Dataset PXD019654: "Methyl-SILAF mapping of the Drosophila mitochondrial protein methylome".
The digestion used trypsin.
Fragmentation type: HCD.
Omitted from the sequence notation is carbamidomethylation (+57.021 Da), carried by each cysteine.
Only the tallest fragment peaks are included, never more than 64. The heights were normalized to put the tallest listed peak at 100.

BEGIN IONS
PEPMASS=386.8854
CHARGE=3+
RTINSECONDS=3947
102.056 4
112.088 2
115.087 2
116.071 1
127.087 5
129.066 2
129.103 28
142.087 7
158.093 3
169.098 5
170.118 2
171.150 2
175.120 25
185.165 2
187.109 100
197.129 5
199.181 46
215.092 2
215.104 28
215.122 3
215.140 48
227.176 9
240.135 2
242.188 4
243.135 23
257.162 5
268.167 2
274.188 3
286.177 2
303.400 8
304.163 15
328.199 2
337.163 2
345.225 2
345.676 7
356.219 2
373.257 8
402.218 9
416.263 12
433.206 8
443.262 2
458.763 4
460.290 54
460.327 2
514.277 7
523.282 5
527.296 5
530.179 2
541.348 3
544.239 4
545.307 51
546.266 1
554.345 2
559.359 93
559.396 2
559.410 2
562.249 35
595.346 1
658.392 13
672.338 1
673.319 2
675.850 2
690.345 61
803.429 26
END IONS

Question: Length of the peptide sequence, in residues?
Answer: 9 residues.

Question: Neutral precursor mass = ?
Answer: The m/z less the proton mass (1.00728), all multiplied by 3, is 1157.634 Da.

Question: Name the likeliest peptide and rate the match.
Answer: IEIIKEEER
Match confidence: very strong

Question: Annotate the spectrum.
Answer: immonium E 102.056, immonium R-17 112.088, y1-17 158.093, y1 175.120, a2 215.140, b2 243.135, y2 304.163, y5-17^2 337.163, y5^2 345.676, b3 356.219, y6^2 402.218, y3 433.206, y7^2 458.763, y8-18^2 514.277, y8^2 523.282, y4-18 544.239, y4 562.249, y5-18 672.338, y5-17 673.319, y5 690.345, y6 803.429
Further peaks fit a co-eluting peptide: IIEAGLR (2+, m/z 386.24): b2 227.176, y3 345.225, y4 416.263, y5 545.307, y6 658.392